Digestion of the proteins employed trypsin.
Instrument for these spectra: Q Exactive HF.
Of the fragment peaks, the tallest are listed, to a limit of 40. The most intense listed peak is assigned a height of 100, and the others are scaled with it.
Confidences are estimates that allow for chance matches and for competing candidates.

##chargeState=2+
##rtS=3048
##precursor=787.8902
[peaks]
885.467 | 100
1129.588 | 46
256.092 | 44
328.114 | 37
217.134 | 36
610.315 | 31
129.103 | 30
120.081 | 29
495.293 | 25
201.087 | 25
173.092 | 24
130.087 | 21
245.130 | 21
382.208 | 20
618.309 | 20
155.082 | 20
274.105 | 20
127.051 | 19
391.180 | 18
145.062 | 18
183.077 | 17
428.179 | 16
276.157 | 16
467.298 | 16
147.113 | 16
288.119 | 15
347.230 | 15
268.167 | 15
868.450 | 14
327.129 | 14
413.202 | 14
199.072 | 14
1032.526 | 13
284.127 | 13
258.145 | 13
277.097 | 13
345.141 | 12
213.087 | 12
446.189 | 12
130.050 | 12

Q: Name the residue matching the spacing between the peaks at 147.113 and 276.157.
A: A residue mass of 129.043, that of glutamate (E), matches the observed gap of 129.044.

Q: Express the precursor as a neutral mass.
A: 1573.766 Da, where the mass equals 2 times (m/z − 1.00728).

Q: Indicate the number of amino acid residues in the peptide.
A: 15 residues long.

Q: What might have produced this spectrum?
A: GSEATPFPGLNIDEK
Conf.: near certain
Other candidates: -

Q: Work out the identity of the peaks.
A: F immonium at 120.081, b2-18 at 127.051, y1-18 at 129.103, y1-17 at 130.087, b2 at 145.062, y1 at 147.113, int. PG at 155.082, int. AT at 173.092, int. EA-18 at 183.077, int. EA at 201.087, int. PF-28 at 217.134, int. PF at 245.130, b3-18 at 256.092, y2-18 at 258.145, int. PGL at 268.167, b3 at 274.105, y2 at 276.157, int. SEA at 288.119, b4-18 at 327.129, b4 at 345.141, int. PGLN at 382.208, y3 at 391.180, b5-18 at 428.179, b5 at 446.189, int. PGLNI at 495.293, y5 at 618.309, y8-17 at 868.450, y8 at 885.467, y9 at 1032.526, y10 at 1129.588

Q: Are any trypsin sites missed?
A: Missed sites: 0.

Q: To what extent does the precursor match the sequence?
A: Against the calculated m/z of 787.8885, the error is +2.2 ppm.

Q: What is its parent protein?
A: Dihydrolipoyl dehydrogenase (An07g06840, A0A254UGC9, Aspergillus niger), residues 191 to 205 (shared; other genes: 5).